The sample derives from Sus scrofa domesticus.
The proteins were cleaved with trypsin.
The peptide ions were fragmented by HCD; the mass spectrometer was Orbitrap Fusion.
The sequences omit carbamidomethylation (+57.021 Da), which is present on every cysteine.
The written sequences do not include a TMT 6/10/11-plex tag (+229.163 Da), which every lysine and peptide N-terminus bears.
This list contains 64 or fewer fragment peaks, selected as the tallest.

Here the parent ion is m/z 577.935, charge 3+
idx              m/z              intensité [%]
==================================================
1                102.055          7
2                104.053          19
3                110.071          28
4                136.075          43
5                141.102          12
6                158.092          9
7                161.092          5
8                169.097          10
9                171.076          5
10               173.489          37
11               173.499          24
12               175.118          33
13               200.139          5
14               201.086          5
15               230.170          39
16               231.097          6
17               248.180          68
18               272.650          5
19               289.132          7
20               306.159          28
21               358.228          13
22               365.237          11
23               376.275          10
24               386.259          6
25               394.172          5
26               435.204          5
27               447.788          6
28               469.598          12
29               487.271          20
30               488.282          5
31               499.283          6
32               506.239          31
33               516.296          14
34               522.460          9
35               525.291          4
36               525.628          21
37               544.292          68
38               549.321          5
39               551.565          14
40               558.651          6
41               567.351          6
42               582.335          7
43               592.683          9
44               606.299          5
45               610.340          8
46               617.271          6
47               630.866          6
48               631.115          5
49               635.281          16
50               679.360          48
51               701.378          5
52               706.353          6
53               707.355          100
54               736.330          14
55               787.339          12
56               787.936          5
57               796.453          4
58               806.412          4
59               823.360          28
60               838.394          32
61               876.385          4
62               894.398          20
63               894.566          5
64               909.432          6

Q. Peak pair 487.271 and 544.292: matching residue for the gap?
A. With a residue mass of 57.021, glycine (G) matches the gap of 57.021.

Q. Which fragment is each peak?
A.
y1 +R: 175.118
y2 +M: 306.159
y3 +E: 435.204
y4 +A: 506.239
y5 +E: 635.281
y6 +T: 736.330
y7 +S: 823.360
y8 +A: 894.398
b1 +Q: 358.228
b2 +E: 487.271
b3 +G: 544.292
b4 +Y: 707.355
b5 +M: 838.394
b6 +A: 909.432
y1-NH3: 158.092
y2-NH3: 289.132
y5-H2O: 617.271
y8-H2O: 876.385
a3: 516.296
a4: 679.360
internal EA: 201.086
internal TE: 231.097
Imm-E: 102.055
Imm-M: 104.053
Imm-Y: 136.075
whole tag: 230.170

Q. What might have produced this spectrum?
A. QEGYMASTEAEMR (prob. 0.99)

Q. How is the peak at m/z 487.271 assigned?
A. The m/z 487.271 peak is b2, meaning the first 2 residues (QE), charge 1+.